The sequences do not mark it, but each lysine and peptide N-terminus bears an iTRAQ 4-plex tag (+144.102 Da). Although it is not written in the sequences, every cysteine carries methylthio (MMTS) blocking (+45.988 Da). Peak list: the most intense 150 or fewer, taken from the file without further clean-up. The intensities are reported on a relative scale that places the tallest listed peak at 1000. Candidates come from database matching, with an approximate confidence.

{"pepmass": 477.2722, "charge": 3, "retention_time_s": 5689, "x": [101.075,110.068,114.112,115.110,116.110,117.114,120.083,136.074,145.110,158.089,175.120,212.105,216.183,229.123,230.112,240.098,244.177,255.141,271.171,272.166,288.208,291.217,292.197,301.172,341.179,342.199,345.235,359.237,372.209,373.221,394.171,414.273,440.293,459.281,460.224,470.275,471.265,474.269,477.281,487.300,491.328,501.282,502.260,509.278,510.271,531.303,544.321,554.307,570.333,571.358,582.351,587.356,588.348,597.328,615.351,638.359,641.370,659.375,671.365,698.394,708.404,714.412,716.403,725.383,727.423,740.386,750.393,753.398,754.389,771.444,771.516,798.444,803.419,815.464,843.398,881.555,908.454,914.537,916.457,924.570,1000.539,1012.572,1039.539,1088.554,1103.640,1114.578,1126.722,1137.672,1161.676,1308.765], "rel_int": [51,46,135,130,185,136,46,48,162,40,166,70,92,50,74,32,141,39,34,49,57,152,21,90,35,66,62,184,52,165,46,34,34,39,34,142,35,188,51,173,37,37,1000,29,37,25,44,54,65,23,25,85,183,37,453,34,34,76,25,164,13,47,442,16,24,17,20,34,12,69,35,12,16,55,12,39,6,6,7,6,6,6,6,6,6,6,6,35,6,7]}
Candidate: VEELVGATQALR - very high, 99%
Modifications: only the fixed ones
Formula: C59[13C]3H108N17[15N]O20
Monoisotopic mass: 1428.8058 Da
Precursor error: -7.7 ppm
Matched intensity: 73%
Protein: Anthranilate phosphoribosyltransferase (trpD, B5ERI3)
Organism: Acidithiobacillus ferrooxidans
Observed mass: 1428.795 Da
Residues the ladder does not order: none
Labelled peaks:
* 175.120 = y(1)
* 288.208 = y(2)
* 359.237 = y(3)
* 487.300 = y(4)
* 588.348 = y(5)
* 659.375 = y(6)
* 716.403 = y(7)
* 815.464 = y(8)
* 244.177 = b(1)
* 373.221 = b(2)
* 502.260 = b(3)
* 615.351 = b(4)
* 714.412 = b(5)
* 771.444 = b(6)
* 470.275 = y(4)-NH3
* 570.333 = y(5)-H2O
* 641.370 = y(6)-H2O
* 698.394 = y(7)-H2O
* 798.444 = y(8)-NH3
* 597.328 = b(4)-H2O
* 216.183 = a(1)
* 474.269 = a(3)
* 587.356 = a(4)
* 471.265 = precursor-H2O³⁺
* 212.105 = internal TQ-H2O
* 230.112 = internal TQ
* 145.110 = intact tag
* 114.112 = tag reporter
* 115.110 = tag reporter
* 116.110 = tag reporter
* 117.114 = tag reporter

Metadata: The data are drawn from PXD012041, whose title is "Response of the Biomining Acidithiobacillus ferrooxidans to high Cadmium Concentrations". The material is from Acidithiobacillus ferrooxidans ATCC 53993. Experimental condition: strain: ATCC 53993; material: cells; itraq mix: control (114), adapted to 100 mM CdSO4 (115), 60 min shock in 75 mM CdSO4 (116). The peptides result from digestion with trypsin. Source instrument: TripleTOF 5600.